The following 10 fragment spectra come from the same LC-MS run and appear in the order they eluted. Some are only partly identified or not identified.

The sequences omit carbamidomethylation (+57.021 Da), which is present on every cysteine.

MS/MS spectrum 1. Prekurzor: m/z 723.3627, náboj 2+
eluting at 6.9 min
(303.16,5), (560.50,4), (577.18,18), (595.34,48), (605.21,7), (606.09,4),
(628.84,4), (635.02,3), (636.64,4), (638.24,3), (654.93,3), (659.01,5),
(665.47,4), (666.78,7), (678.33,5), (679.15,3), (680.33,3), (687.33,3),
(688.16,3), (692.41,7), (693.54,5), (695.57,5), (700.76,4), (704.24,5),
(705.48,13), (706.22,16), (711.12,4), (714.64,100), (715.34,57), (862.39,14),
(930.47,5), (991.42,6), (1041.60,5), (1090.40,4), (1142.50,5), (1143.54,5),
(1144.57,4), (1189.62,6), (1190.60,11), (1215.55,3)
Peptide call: RFGVYLDYEAGR
Posterior probability: 90%
Could also be: none
PTMs: none
Formula: C66H96N18O19
Calculated monoisotopic mass: 1444.7099 Da
Share of listed intensity explained: 61%
Backbone bonds with an ion: 3 of 11
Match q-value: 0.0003
Source protein: E3 ubiquitin-protein ligase TRIM41 (Trim41, Q5NCC3)
Explained peaks:
303.16	y3
577.18	y5-H2O
595.34	y5
605.21	b5-H2O
692.41	y6-H2O
714.64	precursor-H2O++
715.34	precursor-NH3++
1142.50	y10
1143.54	b9
1144.57	b9 isotope

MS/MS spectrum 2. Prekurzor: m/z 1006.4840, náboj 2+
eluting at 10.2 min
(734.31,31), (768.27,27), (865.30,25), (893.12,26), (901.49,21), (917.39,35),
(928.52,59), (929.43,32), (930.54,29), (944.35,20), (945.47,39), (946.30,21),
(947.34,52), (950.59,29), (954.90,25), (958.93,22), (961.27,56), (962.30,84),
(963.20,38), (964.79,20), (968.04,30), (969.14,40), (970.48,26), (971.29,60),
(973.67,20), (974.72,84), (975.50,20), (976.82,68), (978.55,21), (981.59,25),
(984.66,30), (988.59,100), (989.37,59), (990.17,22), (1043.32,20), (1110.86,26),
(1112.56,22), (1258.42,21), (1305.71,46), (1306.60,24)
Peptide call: ICVSSCPPGHYHADKKR
Posterior probability: 90%
Could also be: none
PTMs: only the fixed ones
Formula: C85H134N28O25S2
Calculated monoisotopic mass: 2010.9516 Da
Share of listed intensity explained: 10%
Backbone bonds with an ion: 4 of 16
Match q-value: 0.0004
Source protein: Proprotein convertase subtilisin/kexin type 5 (Pcsk5, Q04592)
Explained peaks:
901.49	b8
917.39	y7
1258.42	b11
1305.71	y11
1306.60	y11 isotope

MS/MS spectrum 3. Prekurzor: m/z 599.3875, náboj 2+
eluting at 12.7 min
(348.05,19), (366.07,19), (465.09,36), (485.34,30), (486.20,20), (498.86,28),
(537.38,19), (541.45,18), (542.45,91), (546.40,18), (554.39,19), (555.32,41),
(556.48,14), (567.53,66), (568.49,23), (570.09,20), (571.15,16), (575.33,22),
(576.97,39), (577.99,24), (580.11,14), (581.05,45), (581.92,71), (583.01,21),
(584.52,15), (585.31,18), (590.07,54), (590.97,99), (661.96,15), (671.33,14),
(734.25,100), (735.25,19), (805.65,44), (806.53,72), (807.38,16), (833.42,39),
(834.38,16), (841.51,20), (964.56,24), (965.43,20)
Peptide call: VRKPVVATISK
Posterior probability: 60%
Could also be: none
Explained peaks:
590.07	precursor-H2O++
964.56	b9

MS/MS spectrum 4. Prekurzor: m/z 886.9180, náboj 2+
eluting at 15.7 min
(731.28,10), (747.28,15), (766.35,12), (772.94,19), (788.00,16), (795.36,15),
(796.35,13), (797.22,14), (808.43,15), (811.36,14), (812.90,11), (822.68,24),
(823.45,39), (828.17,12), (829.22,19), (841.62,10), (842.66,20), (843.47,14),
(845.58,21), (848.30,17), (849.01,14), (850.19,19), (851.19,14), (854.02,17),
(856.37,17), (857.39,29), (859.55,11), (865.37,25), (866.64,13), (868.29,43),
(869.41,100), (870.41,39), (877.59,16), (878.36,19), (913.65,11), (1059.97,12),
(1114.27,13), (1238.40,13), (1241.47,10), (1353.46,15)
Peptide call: KYKDMNQFGEGEQAK
Posterior probability: 90%
Could also be: none
PTMs: none
Formula: C76H117N21O26S
Calculated monoisotopic mass: 1771.8199 Da
Share of listed intensity explained: 8%
Backbone bonds with an ion: 4 of 14
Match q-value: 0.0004
Source protein: Vigilin (Hdlbp, Q8VDJ3)
Explained peaks:
865.37	y8
1238.40	y11
1241.47	b10
1353.46	y12

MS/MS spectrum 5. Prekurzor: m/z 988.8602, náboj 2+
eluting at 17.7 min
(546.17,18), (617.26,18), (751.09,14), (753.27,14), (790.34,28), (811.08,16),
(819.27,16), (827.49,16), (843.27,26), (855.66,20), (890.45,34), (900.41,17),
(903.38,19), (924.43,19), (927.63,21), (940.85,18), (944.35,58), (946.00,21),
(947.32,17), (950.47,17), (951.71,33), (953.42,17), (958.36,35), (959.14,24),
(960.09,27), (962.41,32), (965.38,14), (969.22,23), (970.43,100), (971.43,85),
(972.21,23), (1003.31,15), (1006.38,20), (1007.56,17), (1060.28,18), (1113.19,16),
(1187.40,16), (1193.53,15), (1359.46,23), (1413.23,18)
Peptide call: WRCDGDTDCMDSSDEK
Posterior probability: 90%
Could also be: none
PTMs: only the fixed ones
Formula: C75H113N23O34S3
Calculated monoisotopic mass: 1975.6982 Da
Share of listed intensity explained: 10%
Backbone bonds with an ion: 3 of 15
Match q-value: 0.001
Source protein: Prolow-density lipoprotein receptor-related protein 1 (Lrp1, Q91ZX7)
Explained peaks:
790.34	b6
953.42	y8-H2O
1006.38	b8
1187.40	y10
1359.46	y12

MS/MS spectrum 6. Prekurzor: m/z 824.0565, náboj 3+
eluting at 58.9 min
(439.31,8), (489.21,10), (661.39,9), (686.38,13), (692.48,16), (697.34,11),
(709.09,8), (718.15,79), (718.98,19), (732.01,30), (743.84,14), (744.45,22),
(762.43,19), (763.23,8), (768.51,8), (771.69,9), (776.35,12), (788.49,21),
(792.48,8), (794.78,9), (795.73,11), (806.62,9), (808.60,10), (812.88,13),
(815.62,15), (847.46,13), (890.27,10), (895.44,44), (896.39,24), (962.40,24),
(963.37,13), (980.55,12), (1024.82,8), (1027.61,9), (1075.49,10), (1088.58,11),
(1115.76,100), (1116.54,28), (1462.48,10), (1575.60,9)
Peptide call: ALGYWGDPEDTQELPTPEAAPGR
Posterior probability: 60%
Could also be: none
Explained peaks:
697.34	y7
732.01	b13++
788.49	b14++
895.44	y9
896.39	y9 isotope
1462.48	b13
1575.60	b14

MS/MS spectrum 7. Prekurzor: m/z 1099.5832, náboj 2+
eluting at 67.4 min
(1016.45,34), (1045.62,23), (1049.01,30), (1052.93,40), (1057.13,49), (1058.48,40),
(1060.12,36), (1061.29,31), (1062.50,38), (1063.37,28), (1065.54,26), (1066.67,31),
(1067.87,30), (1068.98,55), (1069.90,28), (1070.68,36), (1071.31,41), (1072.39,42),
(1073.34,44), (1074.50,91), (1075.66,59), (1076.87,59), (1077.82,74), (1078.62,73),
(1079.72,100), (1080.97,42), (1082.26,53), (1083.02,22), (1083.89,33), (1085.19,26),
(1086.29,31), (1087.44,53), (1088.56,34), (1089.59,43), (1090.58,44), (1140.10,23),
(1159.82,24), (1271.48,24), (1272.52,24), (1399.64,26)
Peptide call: EQVLETVKNNIEWLNVNR
Posterior probability: 60%
Could also be: none
Explained peaks:
1090.58	precursor-H2O++
1271.48	y10
1399.64	y11

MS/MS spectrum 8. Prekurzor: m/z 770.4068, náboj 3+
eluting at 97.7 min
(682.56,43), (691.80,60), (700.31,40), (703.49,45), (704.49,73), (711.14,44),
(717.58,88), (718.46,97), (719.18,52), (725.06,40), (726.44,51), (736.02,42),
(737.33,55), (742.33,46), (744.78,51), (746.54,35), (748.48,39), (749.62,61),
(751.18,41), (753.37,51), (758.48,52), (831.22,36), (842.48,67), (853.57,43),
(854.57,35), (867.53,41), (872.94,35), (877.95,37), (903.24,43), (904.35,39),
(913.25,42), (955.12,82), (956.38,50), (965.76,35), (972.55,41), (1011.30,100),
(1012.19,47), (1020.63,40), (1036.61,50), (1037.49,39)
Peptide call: AAQPTDDPLSLLDPLWTLNKT
Posterior probability: 60%
Could also be: none
Explained peaks:
867.53	b16++
972.55	y8

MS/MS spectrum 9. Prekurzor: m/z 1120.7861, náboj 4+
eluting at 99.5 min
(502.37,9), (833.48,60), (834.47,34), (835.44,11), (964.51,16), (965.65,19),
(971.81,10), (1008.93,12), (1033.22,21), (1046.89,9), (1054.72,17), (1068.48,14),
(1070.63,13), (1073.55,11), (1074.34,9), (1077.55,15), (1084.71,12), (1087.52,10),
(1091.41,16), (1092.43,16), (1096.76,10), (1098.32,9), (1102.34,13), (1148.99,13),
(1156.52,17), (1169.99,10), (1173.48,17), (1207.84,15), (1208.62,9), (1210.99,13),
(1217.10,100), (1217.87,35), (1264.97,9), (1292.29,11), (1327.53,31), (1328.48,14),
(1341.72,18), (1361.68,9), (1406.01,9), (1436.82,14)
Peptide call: LLMMGEPAKGWQELAGHLGYQAEAVETMACDQMPAYTLLR
Posterior probability: 90%
Could also be: none
PTMs: only the fixed ones
Formula: C196H307N51O59S5
Calculated monoisotopic mass: 4479.1194 Da
Share of listed intensity explained: 22%
Backbone bonds with an ion: 6 of 39
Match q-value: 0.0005
Source protein: Death domain-containing membrane protein NRADD (Nradd, Q8CJ26)
Explained peaks:
502.37	y4
833.48	y7
834.47	y7 isotope
964.51	y8
1046.89	y28+++
1156.52	b21++
1406.01	b26++

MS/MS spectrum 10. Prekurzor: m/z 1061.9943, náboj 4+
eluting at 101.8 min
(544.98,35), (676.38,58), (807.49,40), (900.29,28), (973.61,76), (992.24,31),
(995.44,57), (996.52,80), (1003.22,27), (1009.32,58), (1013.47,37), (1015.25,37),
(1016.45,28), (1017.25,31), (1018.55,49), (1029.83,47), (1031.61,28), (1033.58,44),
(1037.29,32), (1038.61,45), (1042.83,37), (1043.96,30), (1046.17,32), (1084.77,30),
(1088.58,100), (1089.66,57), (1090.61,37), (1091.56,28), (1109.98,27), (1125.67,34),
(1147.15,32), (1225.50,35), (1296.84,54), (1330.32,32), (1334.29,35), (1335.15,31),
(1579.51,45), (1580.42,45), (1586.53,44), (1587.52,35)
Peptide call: DYCGCMIIEDEEAPISITLDDTKPDGSMPAIMGFILAR
Posterior probability: 60%
Could also be: none
Explained peaks:
544.98	y10++
676.38	y6
807.49	y7
900.29	b7
1013.47	b8
1088.58	y10
1089.66	y10 isotope
1109.98	y31-H2O+++
1225.50	y23++
1330.32	y25++
1579.51	b28++
1586.53	b13
1587.52	b13 isotope

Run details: organism=Mus musculus. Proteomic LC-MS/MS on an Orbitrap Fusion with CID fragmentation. The sample: material: pulmonary artery smooth muscle cells; genotype: BMPR2 mutant, PERK conditional knockout; treatment: hypoxia. Digestion: trypsin. The instrument in this experiment was Orbitrap Fusion ETD. Fragment masses are of low resolution, good to about 0.5 m/z.